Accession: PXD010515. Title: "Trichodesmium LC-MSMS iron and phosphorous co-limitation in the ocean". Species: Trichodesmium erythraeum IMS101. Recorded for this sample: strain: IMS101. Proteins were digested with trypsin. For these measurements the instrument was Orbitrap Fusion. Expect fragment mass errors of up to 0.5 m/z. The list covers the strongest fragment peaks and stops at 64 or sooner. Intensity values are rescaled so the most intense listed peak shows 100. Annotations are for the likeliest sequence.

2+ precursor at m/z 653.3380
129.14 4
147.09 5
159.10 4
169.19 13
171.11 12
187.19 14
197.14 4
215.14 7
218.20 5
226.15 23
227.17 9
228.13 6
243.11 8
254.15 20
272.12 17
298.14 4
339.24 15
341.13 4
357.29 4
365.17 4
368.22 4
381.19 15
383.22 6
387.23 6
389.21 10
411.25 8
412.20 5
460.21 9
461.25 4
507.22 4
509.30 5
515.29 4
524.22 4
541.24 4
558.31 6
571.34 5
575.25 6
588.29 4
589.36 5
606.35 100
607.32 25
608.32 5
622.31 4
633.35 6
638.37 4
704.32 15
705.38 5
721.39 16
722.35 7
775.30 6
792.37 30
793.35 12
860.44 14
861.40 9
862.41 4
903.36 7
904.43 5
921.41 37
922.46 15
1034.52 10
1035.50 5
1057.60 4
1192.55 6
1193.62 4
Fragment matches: 129.14 y1-H2O; 147.09 y1; 171.11 b2; 218.20 y2; 254.15 b3-H2O; 272.12 b3; 357.29 a4; 368.22 b4-NH3; 381.19 y3; 509.30 y4; 589.36 y5-NH3; 606.35 y5; 607.32 y5+i; 704.32 y6-NH3; 705.38 y6-NH3+i; 721.39 y6; 722.35 y6+i; 775.30 y7-NH3; 792.37 y7; 793.35 y7+i; 903.36 y8-H2O; 921.41 y8; 922.46 y8+i; 1034.52 y9; 1035.50 y9+i; 1192.55 y11; 1193.62 y11+i
Possible peptides:
* IGTIEADPQYAK: firm
Formula: C58H92N14O20; Error: +0.2 ppm; Explained intensity: 61%; Bond coverage: 11 of 11; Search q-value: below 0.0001; From protein: Carboxyl-terminal-processing protease (Tery_4518, Q10W72); Protein positions: 400-411; Taxon: Trichodesmium erythraeum; Neutral mass: 1304.661 Da; Order not shown by the fragments: none